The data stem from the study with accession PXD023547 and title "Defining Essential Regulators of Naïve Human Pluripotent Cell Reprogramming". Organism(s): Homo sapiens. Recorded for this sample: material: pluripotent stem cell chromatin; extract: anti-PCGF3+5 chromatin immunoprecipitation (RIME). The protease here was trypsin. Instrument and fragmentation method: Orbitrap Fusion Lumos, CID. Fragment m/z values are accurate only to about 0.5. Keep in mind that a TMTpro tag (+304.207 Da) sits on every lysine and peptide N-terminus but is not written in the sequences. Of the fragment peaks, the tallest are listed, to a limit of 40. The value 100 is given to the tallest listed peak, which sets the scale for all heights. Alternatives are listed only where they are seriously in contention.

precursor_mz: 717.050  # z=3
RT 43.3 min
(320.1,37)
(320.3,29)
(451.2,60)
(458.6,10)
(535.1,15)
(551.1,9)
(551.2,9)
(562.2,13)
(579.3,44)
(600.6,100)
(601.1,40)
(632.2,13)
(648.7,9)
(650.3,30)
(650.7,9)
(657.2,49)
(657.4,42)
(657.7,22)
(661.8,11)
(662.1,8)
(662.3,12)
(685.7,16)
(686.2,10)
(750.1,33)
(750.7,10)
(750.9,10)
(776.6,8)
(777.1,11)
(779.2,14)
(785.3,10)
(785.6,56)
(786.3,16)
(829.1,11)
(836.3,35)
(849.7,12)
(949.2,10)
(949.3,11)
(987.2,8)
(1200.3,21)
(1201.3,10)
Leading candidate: DDPS[Dehydrated]QSANVLGEAQK 45% or DDPSQS[Dehydrated]ANVLGEAQK 35% or other 20%
Same sequence; the site is what is uncertain.
Neutral mass: 2148.128 Da
Annotation under the best match: y1 (451.2), b2 (535.1), b8^2+ (551.2), y2-NH3 (562.2), y2 (579.3), b9^2+ (600.6), b3 (632.2), y3 (650.3), b10^2+ (657.2), b11^2+ (685.7), b12^2+ (750.1), y4 (779.2), b13^2+ (785.6), y5 (836.3), b14^2+ (849.7), y6 (949.3), b7 (987.2), b9 (1200.3), b9 isotope (1201.3)